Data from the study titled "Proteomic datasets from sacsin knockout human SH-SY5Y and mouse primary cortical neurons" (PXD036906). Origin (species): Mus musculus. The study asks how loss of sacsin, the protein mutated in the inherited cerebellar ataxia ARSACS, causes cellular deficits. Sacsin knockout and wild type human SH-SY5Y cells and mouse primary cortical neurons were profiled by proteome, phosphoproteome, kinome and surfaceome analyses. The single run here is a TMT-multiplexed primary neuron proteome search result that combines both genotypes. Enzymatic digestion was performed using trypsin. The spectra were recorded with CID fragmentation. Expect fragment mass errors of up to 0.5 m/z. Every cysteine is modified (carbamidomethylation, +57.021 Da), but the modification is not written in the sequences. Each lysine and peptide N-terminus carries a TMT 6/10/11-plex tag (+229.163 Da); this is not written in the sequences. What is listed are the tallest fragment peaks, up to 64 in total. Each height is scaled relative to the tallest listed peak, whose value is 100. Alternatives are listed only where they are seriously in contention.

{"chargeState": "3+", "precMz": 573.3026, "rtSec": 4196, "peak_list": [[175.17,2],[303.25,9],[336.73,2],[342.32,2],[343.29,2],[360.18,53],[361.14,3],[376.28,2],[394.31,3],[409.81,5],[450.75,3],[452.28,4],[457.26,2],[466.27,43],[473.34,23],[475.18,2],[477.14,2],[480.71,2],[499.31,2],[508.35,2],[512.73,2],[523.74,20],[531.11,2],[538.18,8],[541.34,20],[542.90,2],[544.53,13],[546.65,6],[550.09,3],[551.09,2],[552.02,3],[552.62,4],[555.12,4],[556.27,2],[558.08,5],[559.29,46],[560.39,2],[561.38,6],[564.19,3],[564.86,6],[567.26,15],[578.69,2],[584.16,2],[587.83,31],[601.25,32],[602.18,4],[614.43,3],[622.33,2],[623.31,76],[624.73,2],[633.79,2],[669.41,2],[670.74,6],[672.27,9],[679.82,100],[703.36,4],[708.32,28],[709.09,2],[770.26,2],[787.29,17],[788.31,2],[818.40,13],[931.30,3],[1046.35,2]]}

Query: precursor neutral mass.
Taking the proton mass 1.00728 off the m/z and then multiplying by 3 gives 1716.886 Da.

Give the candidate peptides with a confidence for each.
{"ASSVEDIDAGAIGQR": "99%"}

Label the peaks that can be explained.
679.82 -> b(12)++ | 623.31 -> b(11)++ | 360.18 -> y(3)+ | 559.29 -> b(9)++ | 466.27 -> b(7)++ | 601.25 -> y(6)+ | 587.83 -> b(10)++ | 708.32 -> b(13)++ | 473.34 -> y(4)+ | 523.74 -> b(8)++ | 787.29 -> y(8)+ | 567.26 -> p-H2O+++ | 818.40 -> b(6)+ | 544.53 -> y(5)+ | 303.25 -> y(2)+ | 672.27 -> y(7)+ | 703.36 -> b(5)+ | 602.18 -> y(6)+ M+1 | 361.14 -> y(3)+ M+1 | 450.75 -> y(9)++ | 394.31 -> y(8)++ | 931.30 -> b(7)+ | 508.35 -> y(10)++ | 622.33 -> y(12)++ | 336.73 -> y(7)++ | 788.31 -> y(8)+ M+1 | 475.18 -> b(3)+